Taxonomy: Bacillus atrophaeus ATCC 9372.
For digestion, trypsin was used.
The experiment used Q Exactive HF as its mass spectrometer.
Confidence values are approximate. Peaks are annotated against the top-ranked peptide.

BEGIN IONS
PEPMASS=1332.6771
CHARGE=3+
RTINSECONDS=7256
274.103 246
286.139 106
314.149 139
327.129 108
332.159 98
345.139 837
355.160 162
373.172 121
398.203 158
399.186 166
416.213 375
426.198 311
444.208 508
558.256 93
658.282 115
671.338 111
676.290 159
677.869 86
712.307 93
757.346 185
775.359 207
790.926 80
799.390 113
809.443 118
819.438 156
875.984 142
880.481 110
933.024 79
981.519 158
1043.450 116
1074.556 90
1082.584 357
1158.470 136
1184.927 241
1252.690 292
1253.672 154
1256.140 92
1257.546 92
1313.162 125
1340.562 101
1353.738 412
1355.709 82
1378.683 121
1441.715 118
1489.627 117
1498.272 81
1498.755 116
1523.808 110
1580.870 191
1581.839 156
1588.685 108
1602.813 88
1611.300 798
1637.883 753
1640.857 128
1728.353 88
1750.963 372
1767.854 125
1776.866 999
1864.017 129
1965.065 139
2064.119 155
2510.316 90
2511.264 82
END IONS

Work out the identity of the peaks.
- y_6, 809.443
- y_7 +A, 880.481
- y_8 +T, 981.519
- y_9 +T, 1082.584
- y_11 +GI, 1252.690
- y_12 +T, 1353.738
- y_14 +GI, 1523.808
- y_15 +G, 1580.870
- y_15++, 790.926
- y_16 +G, 1637.883
- y_16++, 819.438
- y_17 +I, 1750.963
- y_17++, 875.984
- y_18 +I, 1864.017
- y_19 +T, 1965.065
- y_20 +V, 2064.119
- y_24, 2510.316
- y_25++ +D, 1313.162
- y_27++ +QE, 1441.715
- y_28++ +L, 1498.272
- y_30++ +PE, 1611.300
- y_32++ +SF, 1728.353
- y_33++ +P, 1776.866
- b_4, 345.139
- b_5 +V, 444.208
- b_8 +PSF, 775.359
- y_30-NH3++, 1602.813
- y_33-H2O++, 1767.854
- b_4-H2O, 327.129
- b_5-H2O, 426.198
- b_8-H2O, 757.346
- a_5, 416.213
- int(SAD), 274.103
- int(ADV), 286.139
- int(PSF-H2O), 314.149
- int(PSF), 332.159
- int(SADV), 373.172
- int(DVPS), 399.186
- int(PSFPEL), 671.338
- int(PELQED), 712.307

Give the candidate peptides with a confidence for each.
ASADVPSFPELQEDTETDVTIIGGGITGITTAYELTKR - 0.99

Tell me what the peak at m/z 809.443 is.
Ion: y_6. m/z: 809.443. Corresponds to the last 6 residues (YELTKR), charge 1+.